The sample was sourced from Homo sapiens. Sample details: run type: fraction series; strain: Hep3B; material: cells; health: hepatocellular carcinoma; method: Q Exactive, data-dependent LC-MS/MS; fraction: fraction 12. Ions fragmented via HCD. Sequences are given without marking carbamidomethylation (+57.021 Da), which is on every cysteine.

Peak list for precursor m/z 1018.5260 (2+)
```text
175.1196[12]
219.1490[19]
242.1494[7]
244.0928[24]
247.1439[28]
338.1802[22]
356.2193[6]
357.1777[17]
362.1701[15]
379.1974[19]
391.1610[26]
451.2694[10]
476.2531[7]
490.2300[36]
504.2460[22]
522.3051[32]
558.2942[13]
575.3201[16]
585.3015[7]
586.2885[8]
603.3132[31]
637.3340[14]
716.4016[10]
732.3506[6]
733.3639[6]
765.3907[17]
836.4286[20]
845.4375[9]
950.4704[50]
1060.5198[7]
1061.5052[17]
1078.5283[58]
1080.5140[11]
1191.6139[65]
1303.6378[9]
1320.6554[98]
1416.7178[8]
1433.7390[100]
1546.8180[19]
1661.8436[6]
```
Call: VFDQIIELQNAQDAIYR
Confidence in the match: high
Bonds covered: 15 of 16 | Protein: Gamma-tubulin complex component 3 (TUBGCP3, Q96CW5) | Protein positions: 778-794 | Organism: Homo sapiens | Observed mass: 2035.037 Da
Interpreted peaks: 175.1196 = y1, 338.1802 = y2, 451.2694 = y3, 522.3051 = y4, 637.3340 = y5, 765.3907 = y6, 836.4286 = y7, 950.4704 = y8, 1078.5283 = y9, 1191.6139 = y10, 1320.6554 = y11, 1433.7390 = y12, 1546.8180 = y13, 247.1439 = b2, 362.1701 = b3, 490.2300 = b4, 603.3132 = b5, 716.4016 = b6, 845.4375 = b7, 1060.5198 = y9-H2O, 1061.5052 = y9-NH3, 1303.6378 = y11-NH3, 1416.7178 = y12-NH3, 585.3015 = b5-H2O, 586.2885 = b5-NH3, 219.1490 = a2, 575.3201 = a5, 242.1494 = QI internal, 244.0928 = DQ internal, 356.2193 = IIE internal, 357.1777 = DQI internal, 391.1610 = FDQ internal, 504.2460 = FDQI internal